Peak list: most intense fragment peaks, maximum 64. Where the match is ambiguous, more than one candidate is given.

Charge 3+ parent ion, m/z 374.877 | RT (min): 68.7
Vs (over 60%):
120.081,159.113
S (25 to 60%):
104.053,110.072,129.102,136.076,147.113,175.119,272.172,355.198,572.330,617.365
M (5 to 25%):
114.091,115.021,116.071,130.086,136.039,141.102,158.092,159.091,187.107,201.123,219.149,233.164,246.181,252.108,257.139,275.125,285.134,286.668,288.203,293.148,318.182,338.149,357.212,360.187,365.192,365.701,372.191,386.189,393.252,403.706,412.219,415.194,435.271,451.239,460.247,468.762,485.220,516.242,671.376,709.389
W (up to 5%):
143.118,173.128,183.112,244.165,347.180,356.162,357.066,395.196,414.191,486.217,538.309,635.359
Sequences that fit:
1) SVLNHHFIR, high
PTMs: none | Calculated monoisotopic mass: 1121.6094 Da | Bond coverage: 7 of 8 | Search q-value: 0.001 | From protein: GPI inositol-deacylase (Pgap1, Q3UUQ7) | Species: Mus musculus | Order taken from the database: S1-V2
Interpreted peaks: 110.07 -> imm H, 120.08 -> imm F, 158.09 -> y1-NH3, 159.11 -> a2, 175.12 -> y1, 187.11 -> b2, 252.11 -> int(NH), 257.14 -> int(HF-CO), 275.13 -> int(HH), 285.13 -> int(HF), 286.67 -> y4(2+), 288.20 -> y2, 355.20 -> y5(2+), 365.19 -> int(LNH), 403.71 -> y6-NH3(2+), 412.22 -> y6(2+), 435.27 -> y3, 460.25 -> y7-NH3(2+), 468.76 -> y7(2+), 572.33 -> y4, 709.39 -> y5

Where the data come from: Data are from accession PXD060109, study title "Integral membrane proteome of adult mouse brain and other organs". Derived from Mus musculus. Conditions of this sample: genotype: wild type; material: bladder; extract: integral membrane fraction (carbonate-extracted); time: adult. The peptides come from proteins digested with trypsin.